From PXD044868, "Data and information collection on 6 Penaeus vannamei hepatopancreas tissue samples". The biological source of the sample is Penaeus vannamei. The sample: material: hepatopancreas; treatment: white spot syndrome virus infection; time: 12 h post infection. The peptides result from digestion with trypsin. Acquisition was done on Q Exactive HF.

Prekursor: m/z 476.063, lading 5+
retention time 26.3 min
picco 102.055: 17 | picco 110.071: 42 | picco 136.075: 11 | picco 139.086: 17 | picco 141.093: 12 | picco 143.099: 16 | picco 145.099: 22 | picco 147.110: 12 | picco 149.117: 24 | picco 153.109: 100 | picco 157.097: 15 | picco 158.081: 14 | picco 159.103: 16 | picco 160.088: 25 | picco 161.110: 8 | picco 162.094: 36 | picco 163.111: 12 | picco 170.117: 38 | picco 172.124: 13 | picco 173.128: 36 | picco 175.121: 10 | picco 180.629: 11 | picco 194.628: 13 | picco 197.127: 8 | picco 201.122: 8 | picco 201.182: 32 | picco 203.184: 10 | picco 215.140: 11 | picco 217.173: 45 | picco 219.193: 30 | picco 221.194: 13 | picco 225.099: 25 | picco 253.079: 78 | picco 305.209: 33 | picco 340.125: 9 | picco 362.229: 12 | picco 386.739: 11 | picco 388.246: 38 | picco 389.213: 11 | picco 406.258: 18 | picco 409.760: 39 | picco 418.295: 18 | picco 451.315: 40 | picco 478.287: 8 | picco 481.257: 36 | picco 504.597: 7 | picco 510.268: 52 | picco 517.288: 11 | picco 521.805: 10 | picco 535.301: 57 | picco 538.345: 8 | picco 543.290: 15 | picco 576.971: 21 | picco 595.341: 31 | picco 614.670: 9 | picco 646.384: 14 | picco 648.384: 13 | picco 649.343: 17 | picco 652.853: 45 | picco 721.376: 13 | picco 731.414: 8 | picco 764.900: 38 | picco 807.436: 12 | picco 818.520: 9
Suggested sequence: [iTRAQ8plex]-TELTVSHDFSHPNRK[iTRAQ8plex] (99%)
Modified residues: an iTRAQ 8-plex tag on the N-terminus and an iTRAQ 8-plex tag on K15
Chemical formula: C90[13C]14H166N30[15N]2O31
Monoisotopic mass: 2375.2807 Da
Explained intensity: 40%
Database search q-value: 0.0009
Observed mass: 2375.279 Da
Order taken from the database: P12-R14
Peak labels: 535.30 [b2]; 510.27 [y10³⁺]; 652.85 [y8²⁺]; 110.07 [imm. H]; 451.32 [y1]; 409.76 [y4²⁺]; 764.90 [y10²⁺]; 481.26 [y9³⁺]; 305.21 [tag ion]; 595.34 [y7²⁺]; 576.97 [y12³⁺]; 406.26 [b1]; 102.06 [imm. E]; 543.29 [y11³⁺]; 648.38 [b3]; 721.38 [y9²⁺]; 517.29 [b2-H2O]; 521.81 [y6²⁺]; 614.67 [y13³⁺]; 818.52 [y4]; 340.13 [internal SHD]; 478.29 [y5²⁺]; 731.41 [b4-H2O]